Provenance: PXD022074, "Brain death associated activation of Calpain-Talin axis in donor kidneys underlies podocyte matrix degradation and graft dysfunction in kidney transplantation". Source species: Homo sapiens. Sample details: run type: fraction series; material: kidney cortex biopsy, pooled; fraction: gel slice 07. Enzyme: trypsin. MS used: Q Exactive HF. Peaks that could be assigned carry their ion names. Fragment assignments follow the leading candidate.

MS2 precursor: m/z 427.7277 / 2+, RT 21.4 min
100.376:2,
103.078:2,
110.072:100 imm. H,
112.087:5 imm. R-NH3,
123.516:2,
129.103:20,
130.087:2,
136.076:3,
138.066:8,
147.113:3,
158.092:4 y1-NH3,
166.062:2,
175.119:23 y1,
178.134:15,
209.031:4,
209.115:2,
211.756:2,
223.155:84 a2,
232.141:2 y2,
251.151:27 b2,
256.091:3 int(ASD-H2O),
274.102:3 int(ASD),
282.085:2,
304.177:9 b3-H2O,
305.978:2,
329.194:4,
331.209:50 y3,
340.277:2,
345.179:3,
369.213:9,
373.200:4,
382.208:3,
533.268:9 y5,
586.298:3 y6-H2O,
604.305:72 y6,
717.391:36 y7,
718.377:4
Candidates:
1. HIASDVGR | 99%
PTMs: none; Calculated mass: 853.4406 Da; Matched intensity: 81%; Cleavages seen: 6 of 7; Source protein: Sorting nexin-29 (SNX29, Q8TEQ0); Protein positions: 107-114; Precursor neutral mass: 853.441 Da; Order not fixed by the main ion series: S4-D5